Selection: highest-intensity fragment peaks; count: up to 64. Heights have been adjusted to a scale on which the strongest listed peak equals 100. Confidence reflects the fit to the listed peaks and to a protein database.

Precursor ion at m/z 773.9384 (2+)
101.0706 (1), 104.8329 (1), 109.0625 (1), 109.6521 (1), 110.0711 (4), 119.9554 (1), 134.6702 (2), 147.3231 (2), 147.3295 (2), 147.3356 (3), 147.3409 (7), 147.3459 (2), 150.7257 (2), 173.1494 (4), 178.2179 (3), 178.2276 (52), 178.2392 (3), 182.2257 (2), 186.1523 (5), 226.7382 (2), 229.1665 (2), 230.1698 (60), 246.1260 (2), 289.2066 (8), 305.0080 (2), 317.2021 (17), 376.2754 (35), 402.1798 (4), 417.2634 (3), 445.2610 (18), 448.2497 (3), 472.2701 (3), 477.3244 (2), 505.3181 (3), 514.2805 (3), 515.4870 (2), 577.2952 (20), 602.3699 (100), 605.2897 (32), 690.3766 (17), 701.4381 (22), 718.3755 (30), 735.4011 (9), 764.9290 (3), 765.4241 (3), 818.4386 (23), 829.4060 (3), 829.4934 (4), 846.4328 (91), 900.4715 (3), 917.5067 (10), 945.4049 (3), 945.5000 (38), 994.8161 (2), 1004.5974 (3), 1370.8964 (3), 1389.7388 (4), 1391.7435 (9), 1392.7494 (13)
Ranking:
1. [TMT6plex]-SQC[Carbamidomethyl]LQVPEK[TMT6plex] [almost certain, 99%]
Mods: a TMT 6/10/11-plex tag on the N-terminus, carbamidomethylation on C3 and a TMT 6/10/11-plex tag on K9
Formula: C61[13C]8H117N15[15N]2O20S
Intensity explained: 77%
Bonds covered: 8 of 8
Protein: RCG53787 (Pdcd2l, A6JA87)
Neutral mass: 1545.862 Da
Residues the ladder does not order: none
Peak labels:
101.0706 1 immonium Q
104.8329 1 n/a
109.0625 1 n/a
109.6521 1 n/a
110.0711 4 n/a
119.9554 1 n/a
134.6702 2 n/a
147.3231 2 n/a
147.3295 2 n/a
147.3356 3 n/a
147.3409 7 n/a
147.3459 2 n/a
150.7257 2 n/a
173.1494 4 n/a
178.2179 3 n/a
178.2276 52 n/a
178.2392 3 n/a
182.2257 2 n/a
186.1523 5 n/a
226.7382 2 n/a
229.1665 2 n/a
230.1698 60 whole tag
246.1260 2 n/a
289.2066 8 a1
305.0080 2 n/a
317.2021 17 b1
376.2754 35 y1
402.1798 4 int(QC[Carbamidomethyl]L)
417.2634 3 a2
445.2610 18 b2
448.2497 3 n/a
472.2701 3 n/a
477.3244 2 n/a
505.3181 3 y2
514.2805 3 n/a
515.4870 2 n/a
577.2952 20 a3
602.3699 100 y3
605.2897 32 b3
690.3766 17 a4
701.4381 22 y4
718.3755 30 b4
735.4011 9 n/a
764.9290 3 precursor-18^2+
765.4241 3 precursor-17^2+
818.4386 23 a5
829.4060 3 b5-17
829.4934 4 y5
846.4328 91 b5
900.4715 3 n/a
917.5067 10 a6
945.4049 3 n/a
945.5000 38 b6
994.8161 2 n/a
1004.5974 3 n/a
1370.8964 3 n/a
1389.7388 4 n/a
1391.7435 9 n/a
1392.7494 13 n/a

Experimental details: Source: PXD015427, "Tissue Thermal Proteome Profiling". This sample is of Rattus norvegicus origin. For digestion, trypsin was used. For these measurements the instrument was Q Exactive and fragmentation was done by HCD.